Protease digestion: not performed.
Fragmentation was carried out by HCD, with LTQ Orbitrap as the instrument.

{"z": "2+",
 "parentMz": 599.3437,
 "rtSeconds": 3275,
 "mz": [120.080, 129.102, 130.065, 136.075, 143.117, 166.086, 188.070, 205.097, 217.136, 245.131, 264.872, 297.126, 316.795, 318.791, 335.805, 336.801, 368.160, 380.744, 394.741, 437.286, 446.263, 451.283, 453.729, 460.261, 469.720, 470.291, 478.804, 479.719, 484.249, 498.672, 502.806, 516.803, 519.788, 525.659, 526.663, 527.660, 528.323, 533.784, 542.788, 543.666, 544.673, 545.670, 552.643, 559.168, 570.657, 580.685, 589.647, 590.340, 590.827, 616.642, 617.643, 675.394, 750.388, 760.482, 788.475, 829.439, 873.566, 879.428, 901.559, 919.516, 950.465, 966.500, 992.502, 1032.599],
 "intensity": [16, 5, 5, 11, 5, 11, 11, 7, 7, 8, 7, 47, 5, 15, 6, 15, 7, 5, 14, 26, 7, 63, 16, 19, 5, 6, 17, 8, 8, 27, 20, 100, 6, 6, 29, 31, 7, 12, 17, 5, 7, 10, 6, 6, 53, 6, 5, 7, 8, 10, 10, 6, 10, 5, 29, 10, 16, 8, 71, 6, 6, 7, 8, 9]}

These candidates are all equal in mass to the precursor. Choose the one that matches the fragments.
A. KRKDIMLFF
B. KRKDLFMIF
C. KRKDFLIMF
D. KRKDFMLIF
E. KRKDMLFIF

C
Matched b and y ion counts: 4 for A, 8 for B, 10 for C, 7 for D and 6 for E.

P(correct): 99%
Identified fragments:
516.803 b8++
901.559 b7
451.283 b7++
297.126 y2
788.475 b6
120.080 immonium F
873.566 a7
394.741 b6++
166.086 y1
1032.599 b8
245.131 internal-IM
590.827 p-NH3++
528.323 b4
590.340 p-H2O++
217.136 internal-IM-CO
675.394 b5
760.482 a6